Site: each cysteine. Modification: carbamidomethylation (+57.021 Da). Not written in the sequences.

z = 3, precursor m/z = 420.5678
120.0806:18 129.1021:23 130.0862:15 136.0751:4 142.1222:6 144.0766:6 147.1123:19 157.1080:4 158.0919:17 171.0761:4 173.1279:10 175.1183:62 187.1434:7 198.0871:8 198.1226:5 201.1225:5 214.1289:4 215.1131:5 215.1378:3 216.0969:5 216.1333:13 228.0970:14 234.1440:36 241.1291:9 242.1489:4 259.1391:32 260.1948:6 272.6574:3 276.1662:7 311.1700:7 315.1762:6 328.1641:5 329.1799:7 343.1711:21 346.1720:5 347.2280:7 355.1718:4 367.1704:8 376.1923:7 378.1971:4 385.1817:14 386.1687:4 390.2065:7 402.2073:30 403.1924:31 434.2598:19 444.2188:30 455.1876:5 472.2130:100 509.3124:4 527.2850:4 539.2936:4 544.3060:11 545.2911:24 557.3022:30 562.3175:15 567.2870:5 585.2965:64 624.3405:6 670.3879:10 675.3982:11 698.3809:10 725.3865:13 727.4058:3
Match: RGEELLQSLSK, probability 0.99
Calculated monoisotopic mass: 1258.6881 Da
Error: -5.2 ppm
Bonds covered: 9 of 10
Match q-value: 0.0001
Protein: Stalled ribosome sensor GCN1 (Gcn1, E9PVA8)
Protein positions: 2624-2634
Interpreted peaks:
ion	m/z
y1	147.1123
y2	234.1440
y3	347.2280
y4	434.2598
y5	562.3175
y6	675.3982
b2	214.1289
b3	343.1711
b4	472.2130
b5	585.2965
b6	698.3809
b10²⁺	557.3022
y1-H2O	129.1021
y1-NH3	130.0862
y2-H2O	216.1333
y5-H2O	544.3060
y5-NH3	545.2911
y5-H2O²⁺	272.6574
b4-NH3	455.1876
b4-NH3²⁺	228.0970
b5-H2O	567.2870
a3	315.1762
a4	444.2188
a6	670.3879
internal-SL-CO	173.1279
internal-QS-H2O	198.0871
internal-SL	201.1225
internal-QS	216.0969
internal-LQ	242.1489
internal-LQS-H2O	311.1700
internal-LQS	329.1799

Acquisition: Sample: Mus musculus. Enzyme: trypsin. Precursors were fragmented using HCD; instrument: Q Exactive HF.